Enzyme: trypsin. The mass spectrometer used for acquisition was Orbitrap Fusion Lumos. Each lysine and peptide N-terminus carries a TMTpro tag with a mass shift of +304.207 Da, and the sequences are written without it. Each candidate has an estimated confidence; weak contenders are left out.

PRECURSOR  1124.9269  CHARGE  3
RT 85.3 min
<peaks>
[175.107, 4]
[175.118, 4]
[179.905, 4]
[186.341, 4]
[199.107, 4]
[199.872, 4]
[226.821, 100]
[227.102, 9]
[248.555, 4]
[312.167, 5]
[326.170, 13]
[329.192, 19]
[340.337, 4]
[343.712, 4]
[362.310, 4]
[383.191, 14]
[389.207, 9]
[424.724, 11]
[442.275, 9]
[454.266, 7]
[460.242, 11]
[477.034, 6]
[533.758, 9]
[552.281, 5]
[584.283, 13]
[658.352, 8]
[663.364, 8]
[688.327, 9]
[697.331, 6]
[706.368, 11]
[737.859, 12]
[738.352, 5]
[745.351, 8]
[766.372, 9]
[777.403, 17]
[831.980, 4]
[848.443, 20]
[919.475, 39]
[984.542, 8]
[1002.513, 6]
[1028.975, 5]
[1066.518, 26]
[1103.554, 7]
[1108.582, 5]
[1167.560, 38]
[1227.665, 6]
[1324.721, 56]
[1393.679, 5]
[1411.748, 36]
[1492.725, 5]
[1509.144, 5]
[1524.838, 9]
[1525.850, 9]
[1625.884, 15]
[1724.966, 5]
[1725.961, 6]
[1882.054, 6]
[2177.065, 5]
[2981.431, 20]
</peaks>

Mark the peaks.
[(175.118, "y1 +R"), (329.192, "y3 +PG"), (442.275, "y4 +L"), (658.352, "y6 +SE"), (984.542, "y9 +NVL"), (1227.665, "y12 +GSV"), (1324.721, "y13 +P"), (1411.748, "y14 +S"), (1524.838, "y15 +L"), (1625.884, "y16 +T"), (1724.966, "y17 +V"), (706.368, "b4"), (777.403, "b5 +A"), (848.443, "b6 +A"), (919.475, "b7 +A"), (1066.518, "b8 +M[Oxidation]"), (1167.560, "b9 +T"), (1492.725, "b12 +PEV"), (312.167, "y3-NH3"), (1002.513, "b8-CH4SO"), (199.107, "TP internal"), (227.102, "PE internal"), (326.170, "PEV internal"), (383.191, "PEVG internal"), (1525.850, "y15 isotope"), (1725.961, "y17 isotope")]

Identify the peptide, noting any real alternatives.
  SAENAAAM[Oxidation]TPEVGVVTLSPGSVNVLSELPGR 99%